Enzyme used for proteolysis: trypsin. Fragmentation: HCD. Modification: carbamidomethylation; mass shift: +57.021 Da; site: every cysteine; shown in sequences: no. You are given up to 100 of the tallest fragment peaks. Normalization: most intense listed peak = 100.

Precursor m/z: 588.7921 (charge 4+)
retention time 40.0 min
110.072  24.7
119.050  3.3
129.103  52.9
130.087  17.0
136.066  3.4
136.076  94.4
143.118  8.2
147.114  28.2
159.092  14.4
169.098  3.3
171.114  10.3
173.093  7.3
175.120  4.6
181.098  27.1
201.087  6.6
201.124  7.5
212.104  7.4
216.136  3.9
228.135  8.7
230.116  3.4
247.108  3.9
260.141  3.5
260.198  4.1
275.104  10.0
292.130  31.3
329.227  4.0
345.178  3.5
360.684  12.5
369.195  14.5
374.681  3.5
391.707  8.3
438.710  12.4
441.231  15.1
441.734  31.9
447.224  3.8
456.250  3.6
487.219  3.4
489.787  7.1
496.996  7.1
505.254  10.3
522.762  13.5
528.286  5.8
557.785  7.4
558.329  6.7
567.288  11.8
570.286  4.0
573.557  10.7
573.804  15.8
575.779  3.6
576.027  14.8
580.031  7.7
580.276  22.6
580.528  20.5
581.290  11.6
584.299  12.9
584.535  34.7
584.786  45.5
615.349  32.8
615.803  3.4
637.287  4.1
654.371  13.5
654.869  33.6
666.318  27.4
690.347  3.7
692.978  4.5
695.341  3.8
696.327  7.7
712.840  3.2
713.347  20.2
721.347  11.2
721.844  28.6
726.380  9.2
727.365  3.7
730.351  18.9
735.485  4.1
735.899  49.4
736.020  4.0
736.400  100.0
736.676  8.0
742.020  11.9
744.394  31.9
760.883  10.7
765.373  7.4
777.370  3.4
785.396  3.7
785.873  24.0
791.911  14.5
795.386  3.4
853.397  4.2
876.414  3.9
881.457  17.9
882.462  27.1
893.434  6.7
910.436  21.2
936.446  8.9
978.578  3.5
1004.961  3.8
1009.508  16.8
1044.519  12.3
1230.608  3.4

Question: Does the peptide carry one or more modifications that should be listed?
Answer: Modifications to report: none.

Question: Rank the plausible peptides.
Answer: KSKEEYQQTWYHEGPNSLK
Match probability: 0.99
Could also be: none in contention

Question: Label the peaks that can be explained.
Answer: 147.114 (y1 +K); 260.198 (y2 +L); 558.329 (y5 +PNS); 615.349 (y6 +G); 744.394 (y7 +E); 881.457 (y8 +H); 441.231 (y8^2+); 1044.519 (y9 +Y); 522.762 (y9^2+); 1230.608 (y10 +W); 615.803 (y10^2+); 730.351 (y12^2+ +QT); 1004.961 (y16^2+); 742.020 (y18^3+ +SK); 216.136 (b2 +KS); 765.373 (b6); 893.434 (b7 +Q); 447.224 (b7^2+); 736.020 (b18^3+); 129.103 (y1-H2O); 130.087 (y1-NH3); 726.380 (y7-H2O); 727.365 (y7-NH3); 721.347 (y12-H2O^2+); 721.844 (y12-NH3^2+); 785.873 (y13-NH3^2+); 456.250 (b4-NH3); 228.135 (b4-H2O^2+); 374.681 (b6-NH3^2+); 876.414 (b7-NH3); 438.710 (b7-NH3^2+); 584.535 (parent-NH3^4+); 345.178 (internal-SKE); 110.072 (immonium H); 136.076 (immonium Y); 159.092 (immonium W); 584.786 (parent-NH3^4+ isotope)

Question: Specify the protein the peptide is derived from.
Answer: U4/U6 small nuclear ribonucleoprotein Prp4 (PRPF4, O43172), residues 157 to 175.

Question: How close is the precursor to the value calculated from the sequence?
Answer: Against the calculated m/z of 588.7868, the error is +8.9 ppm.

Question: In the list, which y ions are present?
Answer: y1, y2, y5, y6, y7, y8, y9, y10, y12, y16 and y18.